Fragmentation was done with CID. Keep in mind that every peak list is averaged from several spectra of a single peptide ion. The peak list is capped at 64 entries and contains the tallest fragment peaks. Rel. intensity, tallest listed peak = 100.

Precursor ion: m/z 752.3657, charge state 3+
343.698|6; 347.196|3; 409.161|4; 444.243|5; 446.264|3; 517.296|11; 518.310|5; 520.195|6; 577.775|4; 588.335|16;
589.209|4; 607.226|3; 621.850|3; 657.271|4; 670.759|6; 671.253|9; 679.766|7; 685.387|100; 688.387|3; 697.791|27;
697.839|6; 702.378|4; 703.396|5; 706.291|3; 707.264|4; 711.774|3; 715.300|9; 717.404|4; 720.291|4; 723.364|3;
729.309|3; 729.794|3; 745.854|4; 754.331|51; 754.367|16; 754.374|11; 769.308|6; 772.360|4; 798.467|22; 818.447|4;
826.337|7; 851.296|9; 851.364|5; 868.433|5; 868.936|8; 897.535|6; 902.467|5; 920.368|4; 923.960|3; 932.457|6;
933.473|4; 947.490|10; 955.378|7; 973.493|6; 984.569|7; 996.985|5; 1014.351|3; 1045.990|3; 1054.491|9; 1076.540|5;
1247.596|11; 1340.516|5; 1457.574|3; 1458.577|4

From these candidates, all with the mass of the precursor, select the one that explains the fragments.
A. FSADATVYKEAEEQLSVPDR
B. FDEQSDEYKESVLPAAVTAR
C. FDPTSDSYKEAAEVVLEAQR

B, peptide FDEQSDEYKESVLPAAVTAR.

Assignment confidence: high, 99%
Ions assigned: 347.196 -> y3, 444.243 -> int(KESV), 446.264 -> y4, 517.296 -> y5, 520.195 -> b4, 588.335 -> y6, 589.209 -> b5-H2O, 607.226 -> b5, 670.759 -> b11-H2O^2, 671.253 -> b11-NH3^2, 679.766 -> b11^2, 685.387 -> y7, 720.291 -> b12-H2O^2, 798.467 -> y8, 851.296 -> b7, 868.433 -> y16^2, 868.936 -> y16^2 iso1, 897.535 -> y9, 923.960 -> y17-NH3^2, 932.457 -> y17^2, 984.569 -> y10, 996.985 -> y18^2, 1014.351 -> b8, 1045.990 -> y19-NH3^2, 1054.491 -> y19^2, 1340.516 -> b11-H2O, 1457.574 -> b12, 1458.577 -> b12 iso1